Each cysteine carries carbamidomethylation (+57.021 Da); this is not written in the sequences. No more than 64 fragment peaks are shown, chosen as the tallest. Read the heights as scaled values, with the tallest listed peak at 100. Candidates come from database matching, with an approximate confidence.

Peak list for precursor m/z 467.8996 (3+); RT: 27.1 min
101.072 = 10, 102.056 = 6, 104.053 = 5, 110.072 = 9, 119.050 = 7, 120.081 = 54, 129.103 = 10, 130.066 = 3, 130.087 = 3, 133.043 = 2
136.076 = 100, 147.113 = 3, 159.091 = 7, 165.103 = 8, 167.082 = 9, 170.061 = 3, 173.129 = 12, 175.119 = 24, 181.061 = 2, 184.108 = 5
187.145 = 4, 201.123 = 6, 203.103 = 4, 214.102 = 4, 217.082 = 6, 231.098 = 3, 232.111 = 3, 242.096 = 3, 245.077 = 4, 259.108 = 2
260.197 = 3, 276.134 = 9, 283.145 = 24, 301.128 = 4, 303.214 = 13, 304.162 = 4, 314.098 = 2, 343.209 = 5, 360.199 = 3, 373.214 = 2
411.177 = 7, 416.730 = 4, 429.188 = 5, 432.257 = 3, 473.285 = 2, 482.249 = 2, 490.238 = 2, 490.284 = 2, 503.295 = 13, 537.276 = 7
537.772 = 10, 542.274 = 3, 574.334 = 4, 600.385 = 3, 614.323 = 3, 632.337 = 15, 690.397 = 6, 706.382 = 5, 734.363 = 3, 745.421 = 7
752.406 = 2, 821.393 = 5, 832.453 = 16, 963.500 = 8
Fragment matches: 175.12 y1 +R; 303.21 y2 +K; 432.26 y3 +E; 503.30 y4 +A; 632.34 y5 +E; 745.42 y6 +L; 373.21 y6(2+); 832.45 y7 +S; 416.73 y7(2+); 963.50 y8 +M; 482.25 y8(2+); 614.32 y5-H2O; 537.28 y9-H2O(2+); 537.77 y9-NH3(2+); 283.15 a2; 173.13 int(SL-CO); 201.12 int(SL); 276.13 int(FQ); 101.07 Q immonium; 102.06 E immonium; 104.05 M immonium; 120.08 F immonium; 136.08 Y immonium
Top candidate: YFQMSLEAEKR
Probability correct: 0.99
Could also be: none
Calculated mass: 1400.6758 Da
Measured neutral mass: 1400.677 Da
Residues the ladder does not order: Y1-Q3

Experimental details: Species of origin: Mus musculus. The study asks how glucose availability shapes the cargo of extracellular vesicles released by gastric cancer cells. GAN-KP mouse gastric cancer cells were cultured in normal glucose, high glucose or long-term high glucose (a model of chronic diabetes), and EVs from the conditioned media were profiled by proteomics and transcriptomics. Experimental condition: strain: GAN-KP gastric cancer cells; material: extracellular vesicles from conditioned medium. The digesting enzyme was trypsin. Data were collected on Q Exactive.